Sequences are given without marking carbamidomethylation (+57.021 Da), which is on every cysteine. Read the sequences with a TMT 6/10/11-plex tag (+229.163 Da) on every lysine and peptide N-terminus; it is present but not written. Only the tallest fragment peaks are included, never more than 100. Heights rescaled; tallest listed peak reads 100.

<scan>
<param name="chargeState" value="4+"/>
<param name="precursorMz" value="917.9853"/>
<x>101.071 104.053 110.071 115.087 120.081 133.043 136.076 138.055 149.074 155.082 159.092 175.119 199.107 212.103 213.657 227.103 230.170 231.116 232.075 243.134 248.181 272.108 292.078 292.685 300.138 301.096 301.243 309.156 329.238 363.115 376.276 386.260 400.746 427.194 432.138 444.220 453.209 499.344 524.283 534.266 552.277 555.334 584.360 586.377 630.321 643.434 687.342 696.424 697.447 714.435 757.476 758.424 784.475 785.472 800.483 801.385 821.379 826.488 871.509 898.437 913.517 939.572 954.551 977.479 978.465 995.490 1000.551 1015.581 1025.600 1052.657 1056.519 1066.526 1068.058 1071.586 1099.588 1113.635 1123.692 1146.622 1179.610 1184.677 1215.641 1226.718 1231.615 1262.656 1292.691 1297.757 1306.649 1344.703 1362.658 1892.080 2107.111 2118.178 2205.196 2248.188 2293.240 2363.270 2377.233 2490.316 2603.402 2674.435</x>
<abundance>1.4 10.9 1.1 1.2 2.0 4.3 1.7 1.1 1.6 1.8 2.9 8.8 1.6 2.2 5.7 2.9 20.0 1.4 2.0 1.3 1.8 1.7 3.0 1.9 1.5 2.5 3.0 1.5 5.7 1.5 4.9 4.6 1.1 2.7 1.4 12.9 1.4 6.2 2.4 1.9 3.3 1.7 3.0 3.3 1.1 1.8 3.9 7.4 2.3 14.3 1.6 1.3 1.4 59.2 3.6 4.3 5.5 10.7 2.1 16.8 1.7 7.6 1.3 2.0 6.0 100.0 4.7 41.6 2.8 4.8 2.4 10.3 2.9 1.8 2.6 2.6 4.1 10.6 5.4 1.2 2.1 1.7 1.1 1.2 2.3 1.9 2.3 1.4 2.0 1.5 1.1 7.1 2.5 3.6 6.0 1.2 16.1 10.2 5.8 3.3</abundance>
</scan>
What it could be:
#1 GVLSQAMVMCASSPEKIEILAPPNGSVPGDR [98%]
Mods: only the fixed ones
Molecular formula: C152[13C]8H268N40[15N]2O49S3
Precursor error: -0.6 ppm
Matched intensity: 81%
Bond coverage: 23 of 30
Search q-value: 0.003
Protein's organism: Homo sapiens
Neutral mass: 3667.912 Da
Stretches of unproven order: G1-V2, M7-V8, A11-S12, P14-E15, S26-V27, P28-D30
Peaks accounted for:
y1 175.119
y4 444.220
y6 630.321
y7 687.342
y8 801.385
y9 898.437
y10 995.490
y11 1066.526
y12 1179.610
y13 1292.691
y16 1892.080
y18 2118.178
y19 2205.196
y21 2363.270
b2 386.260
b3 499.344
b4 586.377
b5 714.435
b6 785.472
b8 1015.581
b9 1146.622
b10 1306.649
b16^2 1068.058
b17 2248.188
b18 2377.233
b19 2490.316
b20 2603.402
b21 2674.435
y4-17 427.194
y10-18 977.479
y10-17 978.465
b5-18 696.424
a6 757.476
internal-PG 155.082
internal-PE-28 199.107
internal-PN 212.103
internal-PE 227.103
internal-MV 231.116
internal-CA 232.075
internal-IE 243.134
internal-MC 292.078
internal-PPN 309.156
internal-MCA 363.115
internal-PPNGS 453.209
internal-PPNGSV 552.277
internal-PEK 584.360
internal-PEKI 697.447
internal-PEKIE 826.488
internal-PEKIEI 939.572
Q immonium 101.071
M immonium 104.053
C(cam) immonium 133.043
intact tag 230.170

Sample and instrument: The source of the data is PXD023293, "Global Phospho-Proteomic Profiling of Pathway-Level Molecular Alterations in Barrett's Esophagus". The sample was sourced from Homo sapiens. Sample conditions: material: esophageal biopsy; multiplexed: Barrett's esophagus, paired adjacent normal and non-Barrett's control biopsies. Enzyme used for proteolysis: trypsin. Spectra from Q Exactive HF-X. These are deconvoluted peaks, so an ion of higher charge, the precursor included, can appear at its 1+ m/z.